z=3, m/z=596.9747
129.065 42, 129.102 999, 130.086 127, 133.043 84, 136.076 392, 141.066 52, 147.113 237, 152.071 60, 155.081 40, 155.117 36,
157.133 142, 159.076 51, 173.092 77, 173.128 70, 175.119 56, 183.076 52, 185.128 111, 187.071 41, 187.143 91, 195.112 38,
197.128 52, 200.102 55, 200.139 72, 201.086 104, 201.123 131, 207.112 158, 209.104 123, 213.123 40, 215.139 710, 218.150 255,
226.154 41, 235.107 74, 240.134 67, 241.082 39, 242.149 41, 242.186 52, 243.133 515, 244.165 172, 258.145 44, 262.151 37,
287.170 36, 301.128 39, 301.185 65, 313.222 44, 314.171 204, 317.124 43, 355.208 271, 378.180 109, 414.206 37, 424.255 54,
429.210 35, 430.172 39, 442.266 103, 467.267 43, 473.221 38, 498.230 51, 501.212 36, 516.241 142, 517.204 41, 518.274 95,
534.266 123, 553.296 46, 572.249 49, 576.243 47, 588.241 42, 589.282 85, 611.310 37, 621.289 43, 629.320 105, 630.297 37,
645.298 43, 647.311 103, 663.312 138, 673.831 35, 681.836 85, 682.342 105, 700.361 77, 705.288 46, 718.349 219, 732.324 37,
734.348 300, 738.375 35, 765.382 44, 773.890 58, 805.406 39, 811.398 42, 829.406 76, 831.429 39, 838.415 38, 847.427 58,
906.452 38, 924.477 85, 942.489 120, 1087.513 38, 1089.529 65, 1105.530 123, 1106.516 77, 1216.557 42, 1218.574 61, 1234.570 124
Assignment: LEALKEGGGSLAEYH[Oxidation]AK [30%]
Peak annotations:
| m/z | ion |
|---|---|
| 129.102 | y1-H2O |
| 130.086 | y1-NH3 |
| 136.076 | imm Y |
| 147.113 | y1 |
| 157.133 | internal AL-CO |
| 159.076 | internal EG-CO |
| 173.092 | internal EA-CO |
| 183.076 | internal EA-H2O |
| 185.128 | internal AL |
| 187.071 | internal EG |
| 200.139 | y2-H2O |
| 201.086 | internal EA |
| 201.123 | y2-NH3 |
| 215.139 | a2 |
| 218.150 | y2 |
| 240.134 | internal KE-H2O |
| 242.186 | internal LK |
| 243.133 | b2 |
| 258.145 | internal KE |
| 313.222 | internal ALK |
| 314.171 | b3 |
| 317.124 | internal YH[Oxidation] |
| 442.266 | internal EALK |
| 516.241 | y10-NH3++ |
| 517.204 | internal AEYH[Oxidation] |
| 534.266 | y4 |
| 645.298 | y5-H2O |
| 663.312 | y5 |
| 681.836 | y13++ |
| 682.342 | y13++ M+1 |
| 734.348 | y6 |
| 738.375 | y14++ |
| 765.382 | y15-NH3++ |
| 773.890 | y15++ |
| 838.415 | y16++ |
| 847.427 | y7 |
| 924.477 | b10-H2O |
| 942.489 | b10 |
| 1087.513 | y11-H2O |
| 1105.530 | y11 |
| 1216.557 | y12-H2O |
| 1234.570 | y12 |

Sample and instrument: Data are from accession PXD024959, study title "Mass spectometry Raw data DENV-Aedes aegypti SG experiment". The study's record names Aedes aegypti and Dengue virus. Proteins were subjected to digestion with trypsin.